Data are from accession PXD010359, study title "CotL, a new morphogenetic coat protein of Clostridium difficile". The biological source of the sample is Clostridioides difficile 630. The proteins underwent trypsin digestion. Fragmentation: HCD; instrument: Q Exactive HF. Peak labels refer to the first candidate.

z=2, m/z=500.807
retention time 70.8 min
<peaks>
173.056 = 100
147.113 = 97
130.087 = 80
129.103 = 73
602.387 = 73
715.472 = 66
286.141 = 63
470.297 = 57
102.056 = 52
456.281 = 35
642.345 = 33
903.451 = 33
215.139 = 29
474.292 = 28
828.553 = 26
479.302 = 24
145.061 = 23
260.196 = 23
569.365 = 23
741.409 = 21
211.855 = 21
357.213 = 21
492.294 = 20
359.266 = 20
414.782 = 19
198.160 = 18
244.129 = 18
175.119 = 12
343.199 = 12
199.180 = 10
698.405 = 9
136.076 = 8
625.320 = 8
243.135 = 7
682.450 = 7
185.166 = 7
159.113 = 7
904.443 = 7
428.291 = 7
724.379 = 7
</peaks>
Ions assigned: y1 at 147.113; y2 at 260.196; y3 at 359.266; y4 at 474.292; y5 at 602.387; y6 at 715.472; y7 at 828.553; y7^2 at 414.782; b1 at 173.056; b2 at 286.141; b5 at 642.345; b6 at 741.409; y1-H2O at 129.103; y1-NH3 at 130.087; y4-H2O at 456.281; b5-NH3 at 625.320; b6-NH3 at 724.379; a1 at 145.061; precursor-NH3^2 at 492.294; internal-KD at 244.129; internal-KDV at 343.199; internal-IKD at 357.213; internal-LIKD at 470.297; imm. E at 102.056
Candidates:
- (carb)-ELIKDVIK (probable, 90%)
Molecular formula: C45H81N11O14
Matched intensity: 81%
Backbone bonds with an ion: 7 of 7
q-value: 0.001
Protein: Spore coat protein (sipL, Q181G7)
Location: 2-9
Species: Clostridioides difficile
Order taken from the database: none